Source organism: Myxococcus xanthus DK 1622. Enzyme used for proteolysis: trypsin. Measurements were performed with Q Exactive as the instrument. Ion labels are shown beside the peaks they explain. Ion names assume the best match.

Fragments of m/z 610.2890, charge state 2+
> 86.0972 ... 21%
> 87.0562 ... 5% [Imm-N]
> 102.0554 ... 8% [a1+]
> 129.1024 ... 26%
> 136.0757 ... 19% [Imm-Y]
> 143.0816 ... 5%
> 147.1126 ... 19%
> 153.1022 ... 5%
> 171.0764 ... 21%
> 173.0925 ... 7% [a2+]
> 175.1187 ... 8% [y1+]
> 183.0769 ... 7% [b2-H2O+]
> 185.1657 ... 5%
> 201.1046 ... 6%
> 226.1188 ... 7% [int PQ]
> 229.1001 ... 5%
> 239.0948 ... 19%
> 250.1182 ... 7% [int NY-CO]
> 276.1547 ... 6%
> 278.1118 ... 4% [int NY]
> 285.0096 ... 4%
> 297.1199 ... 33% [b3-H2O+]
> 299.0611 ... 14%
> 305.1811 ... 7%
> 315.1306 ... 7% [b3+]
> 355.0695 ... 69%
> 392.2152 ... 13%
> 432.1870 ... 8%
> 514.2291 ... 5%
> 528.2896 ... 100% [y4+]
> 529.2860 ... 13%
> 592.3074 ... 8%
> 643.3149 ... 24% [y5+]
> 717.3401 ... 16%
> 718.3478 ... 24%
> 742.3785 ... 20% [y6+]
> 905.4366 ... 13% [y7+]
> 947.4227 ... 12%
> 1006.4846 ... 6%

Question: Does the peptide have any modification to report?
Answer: The answer is no.

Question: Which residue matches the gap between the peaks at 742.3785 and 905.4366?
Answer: Gap of 163.0581 observed, consistent with residue mass 163.0633 for tyrosine (Y).

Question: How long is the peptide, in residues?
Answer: Its length is 10 residues.

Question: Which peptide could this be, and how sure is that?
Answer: EANYVDPQQR (confidence 0.99)

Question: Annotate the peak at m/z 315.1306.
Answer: m/z 315.1306: b3+, the first 3 residues (EAN), charge 1+.

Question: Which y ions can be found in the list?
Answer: y1, y4, y5, y6 and y7.

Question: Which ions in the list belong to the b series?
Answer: b3.

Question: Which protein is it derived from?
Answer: Polyketide synthase (MXAN_4292, Q1D4F6), residues 112 to 121.